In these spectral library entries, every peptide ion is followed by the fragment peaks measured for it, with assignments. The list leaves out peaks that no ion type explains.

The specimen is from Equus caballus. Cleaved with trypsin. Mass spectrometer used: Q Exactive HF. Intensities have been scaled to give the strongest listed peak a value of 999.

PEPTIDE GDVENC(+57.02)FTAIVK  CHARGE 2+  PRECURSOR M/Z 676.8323
130.087 553 y_1-NH3+
133.043 117 imm. C(cam)
147.113 999 y_1+
173.056 249 b_2+
228.171 208 y_2-H2O+
244.130 99 a_3+
246.182 886 y_2+
254.114 82 b_3-H2O+
272.125 520 b_3+
286.175 175 int(TAI)
359.267 306 y_3+
391.143 93 int(C(+57.02)FT-H2O)
409.155 80 int(C(+57.02)FT)
422.151 110 int(NC(+57.02)F)
430.303 219 y_4+
433.246 102 int(FTAI)
515.211 99 b_5+
531.351 466 y_5+
838.450 331 y_7+
935.473 85 y_8-NH3+
952.494 454 y_8+
1063.525 114 y_9-H2O+
1081.532 102 y_9+
ID confidence: very strong

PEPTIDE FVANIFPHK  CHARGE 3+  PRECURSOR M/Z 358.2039
130.087 187 y_1-NH3+
147.113 542 y_1+
219.150 999 a_2+
247.145 408 b_2+
266.161 369 y_2-H2O+
284.172 519 y_2+
285.157 110 int(VAN)
299.171 119 int(ANI)
318.183 113 b_3+
363.216 96 y_3-H2O+
381.226 722 y_3+
ID confidence: strong

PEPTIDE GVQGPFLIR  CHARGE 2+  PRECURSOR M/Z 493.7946
155.082 44 int(GP)
157.098 242 b_2+
158.093 119 y_1-NH3+
175.120 719 y_1+
186.089 44 int(QG)
200.140 85 int(VQ-CO)
217.134 141 int(PF-CO)
228.135 47 int(VQ)
245.129 130 int(PF)
271.177 97 y_2-NH3+
285.157 47 b_3+
288.204 284 y_2+
302.151 121 int(GPF)
323.209 28 y_5++
358.212 39 int(PFL)
401.288 235 y_3+
415.235 91 int(GPFL)
548.357 96 y_4+
645.410 507 y_5+
685.402 40 y_6-NH3+
702.432 999 y_6+
813.464 218 y_7-NH3+
830.490 438 y_7+
ID confidence: very strong

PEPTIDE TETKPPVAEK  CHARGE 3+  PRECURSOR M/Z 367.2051
130.087 126 y_1-NH3+
147.113 268 y_1+
169.134 66 int(PV-CO)
197.128 91 int(PV)
203.103 591 a_2+
212.140 78 int(TK-H2O)
230.150 83 int(TK)
231.098 123 b_2+
258.145 122 y_2-H2O+
276.155 67 y_2+
294.182 81 int(PPV)
347.193 124 y_3+
365.220 105 int(PPVA)
494.261 120 int(PPVAE)
543.314 323 y_5+
622.359 98 y_6-H2O+
640.368 999 y_6+
ID confidence: very strong

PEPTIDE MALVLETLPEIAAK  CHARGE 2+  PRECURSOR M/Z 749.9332
147.113 121 y_1+
175.091 432 a_2+
185.129 102 int(AL)
185.165 182 int(LV-CO)
201.124 313 y_2-NH3+
203.086 999 b_2+
213.160 176 int(LV)
227.103 416 int(PE)
289.189 174 y_3+
316.170 900 b_3+
340.187 307 int(LPE)
402.273 127 y_4+
411.224 178 int(PEIA)
628.370 735 y_6+
741.452 116 y_7+
842.495 134 y_8+
971.541 181 y_9+
1084.630 125 y_10+
ID confidence: very strong